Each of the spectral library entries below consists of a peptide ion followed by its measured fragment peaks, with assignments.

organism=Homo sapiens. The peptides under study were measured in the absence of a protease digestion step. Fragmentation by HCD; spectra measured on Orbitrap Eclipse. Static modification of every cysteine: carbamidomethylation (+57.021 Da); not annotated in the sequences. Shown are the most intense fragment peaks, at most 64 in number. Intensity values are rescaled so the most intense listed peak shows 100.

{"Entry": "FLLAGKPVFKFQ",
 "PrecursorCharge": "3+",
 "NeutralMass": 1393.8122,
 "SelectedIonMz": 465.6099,
 "Mz": [120.08, 447.25, 765.44, 129.10, 233.17, 326.23, 567.84, 186.12, 314.18, 261.16, 308.22, 637.34, 188.07, 478.00, 471.26, 210.02, 637.00, 511.30, 401.22, 276.17, 205.16, 569.32, 303.05, 280.19, 419.23, 257.16, 205.10, 181.56, 344.20, 637.67, 594.65, 603.33, 173.13, 471.50, 197.13, 619.37, 422.25, 472.30, 294.15, 429.24, 383.22, 423.24, 215.18, 594.31, 767.43, 147.08, 370.25, 251.20, 601.36, 446.24, 815.50, 457.25, 171.10, 471.00, 373.19, 199.18, 374.20, 624.38, 728.45, 568.83, 298.20, 600.33, 166.09, 201.12],
 "RelativeIntensity": [100, 73, 66, 63, 62, 46, 43, 40, 25, 24, 23, 22, 21, 21, 17, 15, 15, 15, 14, 14, 13, 13, 13, 12, 12, 12, 11, 11, 11, 11, 11, 11, 11, 10, 10, 10, 10, 10, 10, 10, 9, 9, 9, 8, 8, 8, 8, 8, 7, 7, 7, 7, 7, 7, 7, 7, 7, 7, 7, 7, 6, 6, 6, 6],
 "annotation": ["immonium F", "", "y6", "", "a2", "", "y10(2+)", "", "", "b2", "", "", "", "", "", "", "", "y9(2+)", "", "", "", "y4", "", "", "", "internal AGK", "", "", "", "", "", "", "", "", "", "internal PVFKF", "y3", "internal KPVF", "y2", "", "y6(2+)", "internal FKF", "", "", "", "y1", "internal LAGK", "", "", "", "", "", "", "", "", "", "", "y11(2+)", "", "", "", "", "", ""]}
Match confidence: 0.99

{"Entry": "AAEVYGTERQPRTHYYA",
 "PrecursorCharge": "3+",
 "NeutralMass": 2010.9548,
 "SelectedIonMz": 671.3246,
 "Mz": [821.39, 136.07, 935.45, 870.92, 380.23, 477.28, 143.08, 798.90, 272.12, 623.35, 720.41, 739.86, 971.47, 129.10, 283.18, 880.92, 244.13, 817.44, 574.33, 866.94, 880.44, 816.37, 155.08, 181.57, 970.96, 253.12, 763.38, 624.34, 818.43, 833.38, 596.30, 731.38, 126.05, 1035.48, 127.08, 226.12, 201.12, 662.33, 866.43, 526.29, 927.42, 926.46, 299.14, 656.01, 813.38, 784.91, 195.11, 1098.50, 679.30, 907.43, 266.11, 776.88, 542.28, 719.35, 812.88, 763.87, 548.26, 740.85, 795.90, 690.35, 186.12, 688.30, 371.19, 777.36],
 "RelativeIntensity": [100, 95, 79, 61, 61, 58, 49, 47, 45, 41, 39, 36, 32, 29, 29, 28, 28, 26, 25, 24, 23, 21, 20, 20, 19, 18, 18, 17, 17, 17, 16, 16, 16, 15, 15, 14, 14, 14, 14, 14, 13, 13, 13, 13, 13, 13, 13, 12, 12, 12, 12, 12, 12, 12, 12, 12, 12, 11, 11, 11, 10, 10, 10, 10],
 "annotation": ["y13(2+)", "immonium Y", "y15(2+)", "y14(2+)", "", "", "b2", "b14(2+)", "b3", "", "", "y12(2+)", "", "", "", "", "a3", "", "", "", "b15(2+)", "", "", "", "y16(2+)", "y2", "", "", "", "", "y9(2+)", "", "", "", "", "internal QP", "", "", "", "", "", "y15-H2O(2+)", "", "", "y13-NH3(2+) M+1", "", "", "", "", "y7", "", "", "", "", "y13-NH3(2+)", "", "", "", "", "", "", "", "b4", ""]}
Match confidence: 0.99

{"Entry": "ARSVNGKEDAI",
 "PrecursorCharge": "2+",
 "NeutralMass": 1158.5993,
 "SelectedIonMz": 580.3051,
 "Mz": [602.34, 479.24, 713.40, 585.31, 412.72, 421.73, 528.29, 514.76, 129.10, 500.76, 557.31, 842.45, 211.12, 523.76, 414.24, 571.30, 957.47, 132.10, 571.80, 348.69, 814.45, 203.14, 181.55, 283.14, 186.12, 470.73, 492.25, 159.07, 386.25, 228.14, 407.73, 315.18, 529.28, 506.24, 187.07, 505.76, 245.07, 568.29, 567.29, 380.19, 227.07, 431.28, 404.21, 316.11, 572.31, 500.29, 155.12, 513.27, 224.14, 434.20, 470.24, 563.28, 885.48, 492.76, 157.13, 309.16, 195.11, 383.20, 1046.51, 312.12, 696.36, 357.20, 615.27, 403.71],
 "RelativeIntensity": [100, 83, 57, 55, 47, 45, 45, 42, 35, 34, 31, 31, 30, 29, 28, 25, 24, 19, 19, 18, 16, 15, 15, 14, 14, 14, 14, 14, 13, 13, 12, 12, 12, 12, 11, 11, 10, 10, 9, 8, 8, 8, 8, 8, 7, 7, 7, 7, 7, 7, 7, 6, 6, 6, 6, 6, 6, 6, 6, 6, 5, 5, 5, 5],
 "annotation": ["", "b9(2+)", "b7", "b6", "b8-H2O(2+)", "b8(2+)", "b5", "b10(2+)", "", "", "", "b8", "b2-NH3", "", "b4", "prec-H2O(2+)", "b9", "y1", "prec-NH3(2+)", "b7-NH3(2+)", "a8", "y2", "", "", "internal GK", "", "", "internal DA-CO", "a4", "b2", "", "b3", "", "b10-NH3(2+)", "internal DA", "b10-H2O(2+)", "internal ED", "", "b6-H2O", "", "internal ED-H2O", "", "", "", "", "a5", "", "", "", "", "b9-H2O(2+)", "", "", "", "", "", "", "", "", "", "", "b7(2+)", "", ""]}
Match confidence: 0.99